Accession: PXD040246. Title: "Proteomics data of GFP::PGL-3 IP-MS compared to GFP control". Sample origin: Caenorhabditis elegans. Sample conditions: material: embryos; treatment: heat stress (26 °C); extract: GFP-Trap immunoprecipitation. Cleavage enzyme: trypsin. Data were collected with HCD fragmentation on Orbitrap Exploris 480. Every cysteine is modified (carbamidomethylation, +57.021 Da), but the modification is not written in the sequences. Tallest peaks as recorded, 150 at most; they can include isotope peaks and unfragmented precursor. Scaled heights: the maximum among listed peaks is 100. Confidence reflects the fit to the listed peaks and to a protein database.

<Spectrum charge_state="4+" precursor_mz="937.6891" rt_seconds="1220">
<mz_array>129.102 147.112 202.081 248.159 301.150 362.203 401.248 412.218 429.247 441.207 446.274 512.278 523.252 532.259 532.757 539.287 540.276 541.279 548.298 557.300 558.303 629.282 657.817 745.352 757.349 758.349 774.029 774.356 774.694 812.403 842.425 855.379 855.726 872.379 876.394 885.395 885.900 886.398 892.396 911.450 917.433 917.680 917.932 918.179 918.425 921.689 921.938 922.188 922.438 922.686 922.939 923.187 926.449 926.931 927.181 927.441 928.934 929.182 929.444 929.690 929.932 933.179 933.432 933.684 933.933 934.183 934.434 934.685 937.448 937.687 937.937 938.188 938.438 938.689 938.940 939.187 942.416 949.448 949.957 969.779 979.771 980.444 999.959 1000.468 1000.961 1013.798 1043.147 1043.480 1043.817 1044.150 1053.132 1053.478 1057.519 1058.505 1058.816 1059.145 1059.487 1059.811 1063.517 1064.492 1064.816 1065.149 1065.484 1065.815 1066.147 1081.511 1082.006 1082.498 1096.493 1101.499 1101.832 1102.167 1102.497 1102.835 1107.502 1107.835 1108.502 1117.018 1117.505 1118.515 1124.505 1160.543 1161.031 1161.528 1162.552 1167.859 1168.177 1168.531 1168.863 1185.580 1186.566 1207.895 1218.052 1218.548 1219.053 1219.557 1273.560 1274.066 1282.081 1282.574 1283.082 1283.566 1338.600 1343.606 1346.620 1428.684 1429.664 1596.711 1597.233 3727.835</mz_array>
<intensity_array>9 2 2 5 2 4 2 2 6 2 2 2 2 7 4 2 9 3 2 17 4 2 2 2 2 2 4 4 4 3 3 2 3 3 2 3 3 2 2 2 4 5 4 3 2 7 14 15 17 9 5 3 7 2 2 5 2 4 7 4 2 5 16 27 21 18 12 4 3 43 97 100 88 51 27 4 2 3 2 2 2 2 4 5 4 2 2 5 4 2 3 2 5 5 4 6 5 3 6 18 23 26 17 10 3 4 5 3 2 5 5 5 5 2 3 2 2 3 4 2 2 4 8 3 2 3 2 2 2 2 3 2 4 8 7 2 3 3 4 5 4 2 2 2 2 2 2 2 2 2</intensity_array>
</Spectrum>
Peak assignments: y1 = 147.11; y2 = 248.16; y3 = 362.20; y5 = 548.30; y7 = 812.40; y8 = 926.45; y9 = 1063.52; y9^2 = 532.26; y15^2 = 885.40; y16^2 = 949.45; y17^2 = 999.96; y18^2 = 1081.51; y19^2 = 1117.02; y20^2 = 1160.54; y20^3 = 774.03; y21^2 = 1218.05; y22^2 = 1282.08; y28^3 = 1064.49; b4 = 429.25; b5 = 557.30; b8 = 842.43; b10 = 1057.52; b11 = 1185.58; b13 = 1428.68; b29^3 = 1096.49; y1-H2O = 129.10; y9-H2O^2 = 523.25; y15-H2O^2 = 876.39; y22-NH3^2 = 1273.56; b4-NH3 = 412.22; b5-H2O = 539.29; b5-NH3 = 540.28; b9-H2O = 911.45; b11-NH3 = 1168.53; b17-NH3^2 = 917.43; a4 = 401.25; precursor-CH4SO^4 = 921.69; precursor-H2O^4 = 933.18; precursor-NH3^4 = 933.43; precursor^4 = 937.69; internal-SN = 202.08; internal-SNV = 301.15; internal-PSTSQQ = 629.28; y9^2 isotope = 532.76; b5-NH3 isotope = 541.28; b5 isotope = 558.30; y15^2 isotope = 885.90; y15^2 2nd isotope = 886.40; b17-NH3^2 isotope = 917.93; precursor-CH4SO^4 isotope = 921.94; precursor-CH4SO^4 2nd isotope = 922.19; precursor-CH4SO^4 3rd isotope = 922.44; precursor-NH3^4 isotope = 933.68; precursor-NH3^4 2nd isotope = 933.93; precursor-NH3^4 3rd isotope = 934.18; precursor^4 isotope = 937.94; precursor^4 2nd isotope = 938.19; precursor^4 3rd isotope = 938.44; y16^2 isotope = 949.96; y17^2 isotope = 1000.47; y17^2 2nd isotope = 1000.96; y18^2 isotope = 1082.01; y18^2 2nd isotope = 1082.50; y21^2 isotope = 1218.55; y21^2 2nd isotope = 1219.05; y21^2 3rd isotope = 1219.56; y22-NH3^2 isotope = 1274.07; y22^2 isotope = 1282.57; y22^2 2nd isotope = 1283.08
Proposed sequence: KSNVQPSTSQQQDSAYTKEEM(ox)TTVHNTYSVNTK (0.99)
Modified residues: oxidation on M21
Molecular formula: C155H247N45O61S
Calculated mass: 3746.7330 Da
Mass error: -1.5 ppm
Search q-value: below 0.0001
Source protein: Guanyl-specific ribonuclease pgl-1 (pgl-1, Q9TZQ3)
Residues: 458-490
Order not shown by the fragments: K1-V4, P6-T8, S9-Q10, E19-V24, T27-Y28